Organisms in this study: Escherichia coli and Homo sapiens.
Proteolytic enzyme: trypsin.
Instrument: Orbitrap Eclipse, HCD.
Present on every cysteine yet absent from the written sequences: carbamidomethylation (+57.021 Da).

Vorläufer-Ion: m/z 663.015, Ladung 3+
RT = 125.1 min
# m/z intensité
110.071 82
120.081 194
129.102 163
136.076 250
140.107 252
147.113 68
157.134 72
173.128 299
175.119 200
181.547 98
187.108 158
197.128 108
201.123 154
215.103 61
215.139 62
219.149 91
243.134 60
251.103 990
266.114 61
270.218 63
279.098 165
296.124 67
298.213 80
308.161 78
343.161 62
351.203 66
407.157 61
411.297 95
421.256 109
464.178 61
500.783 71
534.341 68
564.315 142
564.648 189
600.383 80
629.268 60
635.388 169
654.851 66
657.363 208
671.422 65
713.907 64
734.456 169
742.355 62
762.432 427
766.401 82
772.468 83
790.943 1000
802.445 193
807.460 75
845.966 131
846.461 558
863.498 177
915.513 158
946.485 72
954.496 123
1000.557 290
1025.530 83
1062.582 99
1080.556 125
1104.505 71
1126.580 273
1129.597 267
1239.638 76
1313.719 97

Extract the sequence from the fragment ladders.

Taking the precursor at m/z 663.015 with its charge of 3+, we get a neutral mass of 1986.023 Da.

From the C-terminus, the y series, with water plus one proton (19.018) as its origin:
y1 175.119: +156.101 = R
y3 421.256: +246.137 = a gap consistent with F + V
y4 534.341: +113.085 = L/I
y5 635.388: +101.047 = T
y6 734.456: +99.068 = V
y7 863.498: +129.042 = E
y8 1000.557: +137.059 = H
y9 1129.597: +129.040 = E
y(n) 1313.719: +184.122 = a gap consistent with A + L/I
Delta mass, final y ion to intact peptide (MH+): 673.31 = residues left unassigned

b ions read from the N-terminal end; the starting point is a proton (1.007):
b2 279.098: +278.091 = a gap consistent with D + Y, or F + M, or M + M(+15.99)
b3 407.157: +128.059 = Q
b4 464.178: +57.021 = G

Joining the ladders at b 464.178 and y 1313.719: 210.14 = a gap consistent with L/I + P

Putting the steps together: [gap 278.091]QG[gap 210.14][gap 184.122]EHEVTL[gap 246.137]R. This is not a full sequence. Leu and Ile weigh the same, so both are written L.

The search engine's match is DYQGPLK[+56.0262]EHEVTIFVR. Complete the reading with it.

278.091 Da is DY, whose residues add up to 278.090.
210.14 Da is PL, whose residues add up to 210.137.
184.122 Da is K[+56.0262], whose residues add up to 184.121.
246.137 Da is FV, whose residues add up to 246.137.
Calculated mass 1986.021 Da; observed 1986.023 Da.

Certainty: 90%
Peaks accounted for: H immonium = 110.07, F immonium = 120.08, Y immonium = 136.08, internal VT-CO = 173.13, y1+ = 175.12, internal TI-H2O = 197.13, internal VT = 201.12, internal TI = 215.14, a2+ = 251.10, internal LK[+56.0262]-CO = 270.22, b2+ = 279.10, internal LK[+56.0262] = 298.21, b3+ = 407.16, y3+ = 421.26, b4+ = 464.18, y8++ = 500.78, y4+ = 534.34, internal LK[+56.0262]EH = 564.32, y5+ = 635.39, y10++ = 657.36, y11++ = 713.91, y6+ = 734.46, y12++ = 762.43, y13++ = 790.94, y14-H2O++ = 845.97, y7+ = 863.50, y8+ = 1000.56, y9+ = 1129.60, y10+ = 1313.72